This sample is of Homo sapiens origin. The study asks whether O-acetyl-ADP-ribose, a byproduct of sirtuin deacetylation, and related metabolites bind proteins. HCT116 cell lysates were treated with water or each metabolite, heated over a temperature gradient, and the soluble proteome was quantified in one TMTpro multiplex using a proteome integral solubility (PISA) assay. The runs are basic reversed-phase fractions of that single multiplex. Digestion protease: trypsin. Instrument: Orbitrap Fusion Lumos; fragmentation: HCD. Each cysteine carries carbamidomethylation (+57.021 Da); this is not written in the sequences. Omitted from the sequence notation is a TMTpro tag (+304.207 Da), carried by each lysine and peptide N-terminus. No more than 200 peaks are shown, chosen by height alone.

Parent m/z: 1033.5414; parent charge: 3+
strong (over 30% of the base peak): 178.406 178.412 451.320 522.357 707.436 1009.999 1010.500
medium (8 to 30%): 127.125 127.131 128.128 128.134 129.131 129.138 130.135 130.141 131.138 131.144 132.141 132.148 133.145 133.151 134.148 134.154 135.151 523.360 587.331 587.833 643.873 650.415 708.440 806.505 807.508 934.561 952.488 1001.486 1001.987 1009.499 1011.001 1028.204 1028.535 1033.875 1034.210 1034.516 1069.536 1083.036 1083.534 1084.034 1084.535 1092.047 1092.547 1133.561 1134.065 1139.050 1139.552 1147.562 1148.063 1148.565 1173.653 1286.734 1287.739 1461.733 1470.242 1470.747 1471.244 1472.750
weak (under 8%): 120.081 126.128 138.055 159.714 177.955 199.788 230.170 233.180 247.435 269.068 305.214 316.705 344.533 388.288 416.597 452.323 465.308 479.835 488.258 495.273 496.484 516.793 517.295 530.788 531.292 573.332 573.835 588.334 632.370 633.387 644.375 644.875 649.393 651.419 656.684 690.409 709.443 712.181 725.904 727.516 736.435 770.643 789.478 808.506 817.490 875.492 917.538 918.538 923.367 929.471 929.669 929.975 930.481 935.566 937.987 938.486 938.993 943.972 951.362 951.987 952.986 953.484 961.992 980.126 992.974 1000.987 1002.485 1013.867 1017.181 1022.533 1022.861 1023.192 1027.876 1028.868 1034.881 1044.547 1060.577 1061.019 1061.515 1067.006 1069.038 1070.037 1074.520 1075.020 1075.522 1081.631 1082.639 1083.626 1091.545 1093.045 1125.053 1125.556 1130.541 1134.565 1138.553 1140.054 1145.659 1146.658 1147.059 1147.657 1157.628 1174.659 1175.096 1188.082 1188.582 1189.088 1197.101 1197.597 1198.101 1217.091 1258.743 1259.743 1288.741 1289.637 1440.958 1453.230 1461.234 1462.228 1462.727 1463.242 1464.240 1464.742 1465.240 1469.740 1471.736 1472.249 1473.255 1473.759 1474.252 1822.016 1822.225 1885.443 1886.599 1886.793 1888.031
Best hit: TSRPENAIIYNNNE(-18.01)DFQVGQAK (70%); TSRPENAIIYNNNED(-18.01)FQVGQAK (15%)
Positional isomers that this scan does not fully resolve.
Protein match: Transketolase (TKT, P29401)
Residues: 472-493
Neutral mass: 3097.602 Da
Peak identities under the best match:
ion	m/z
y1	451.320
y2	522.357
y3	650.415
y4	707.436
y5	806.505
y6	934.561
y7	1081.631
b3	649.393
b5	875.492
b6^2	495.273
b7	1060.577
b7^2	530.788
b8	1173.653
b8^2	587.331
b9	1286.734
b9^2	643.873
b14^2	951.987
b15^2	1009.499
b16^2	1083.036
b17^2	1147.059
y3-NH3	633.387
y4-NH3	690.409
y5-NH3	789.478
y6-NH3	917.538
b3-NH3	632.370
b15-NH3^2	1000.987
b16-NH3^2	1074.520
b17-NH3^2	1138.553
b18-NH3^2	1188.082
a8	1145.659
a9	1258.743
precursor-NH3^3	1027.876
immonium F	120.081
intact tag	305.214
tag reporter	126.128
tag reporter	127.125
tag reporter	127.131
tag reporter	128.128
tag reporter	128.134
tag reporter	129.131
tag reporter	129.138
tag reporter	130.135
tag reporter	130.141
tag reporter	131.138
tag reporter	131.144
tag reporter	132.141
tag reporter	132.148
tag reporter	133.145
tag reporter	133.151
tag reporter	134.148
tag reporter	134.154
tag reporter	135.151
y1 13C	452.323
y2 13C	523.360
b7^2 13C	531.292
b8^2 13C	587.833
b8^2 13C2	588.334
b9^2 13C	644.375
b9^2 13C2	644.875
y3 13C	651.419
y4 13C	708.440
y4 13C2	709.443
y5 13C	807.508
y5 13C2	808.506
y6-NH3 13C	918.538
y6 13C	935.566
b16-NH3^2 13C	1075.020
b16-NH3^2 13C2	1075.522
y7 13C	1082.639
b16^2 13C	1083.534
b16^2 13C2	1084.034
b16^2 13C3	1084.535
b17-NH3^2 13C	1139.050
b17-NH3^2 13C2	1139.552
b17-NH3^2 13C3	1140.054
a8 13C	1146.658
a8 13C2	1147.657
b8 13C	1174.659
b18-NH3^2 13C	1188.582
b18-NH3^2 13C2	1189.088
a9 13C	1259.743
b9 13C	1287.739
b9 13C2	1288.741